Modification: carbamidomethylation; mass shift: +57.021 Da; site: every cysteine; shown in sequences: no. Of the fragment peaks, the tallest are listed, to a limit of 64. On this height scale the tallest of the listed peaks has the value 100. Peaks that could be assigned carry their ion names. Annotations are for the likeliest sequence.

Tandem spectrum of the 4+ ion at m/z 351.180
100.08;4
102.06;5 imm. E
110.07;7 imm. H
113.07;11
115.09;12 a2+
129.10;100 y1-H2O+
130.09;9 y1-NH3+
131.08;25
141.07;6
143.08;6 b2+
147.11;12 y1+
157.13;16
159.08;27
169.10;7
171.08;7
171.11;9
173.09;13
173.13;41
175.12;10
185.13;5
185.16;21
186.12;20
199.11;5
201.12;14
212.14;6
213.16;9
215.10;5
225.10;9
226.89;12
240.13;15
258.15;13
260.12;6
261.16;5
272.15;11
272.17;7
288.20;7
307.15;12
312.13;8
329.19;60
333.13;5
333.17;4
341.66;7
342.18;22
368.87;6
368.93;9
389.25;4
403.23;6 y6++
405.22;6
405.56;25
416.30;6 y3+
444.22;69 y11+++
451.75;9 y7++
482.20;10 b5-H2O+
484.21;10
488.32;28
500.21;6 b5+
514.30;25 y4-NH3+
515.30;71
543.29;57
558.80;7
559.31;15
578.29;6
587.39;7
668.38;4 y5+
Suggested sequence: AANENPHHDIRK - firm
Mods: none | Molecular formula: C58H92N22O19 | Calculated monoisotopic mass: 1400.6909 Da | Backbone bonds with an ion: 7 of 11 | Residues the ladder does not order: N3-N5, H8-D9, I10-R11

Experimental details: Species of origin: Homo sapiens. The study examines how the E3 ubiquitin ligase SMURF2 regulates the RNA editing enzyme ADAR1p110 and its protein-protein interactions. Tagged ADAR1p110 or MYC-tagged proteins were immunoprecipitated from transduced HEK-293T cells and the co-purified proteins were identified by LC-MS/MS. Recorded for this sample: strain: HEK-293T; material: cells. The sample was digested using trypsin. The peptide ions were fragmented by HCD; the mass spectrometer was Q Exactive.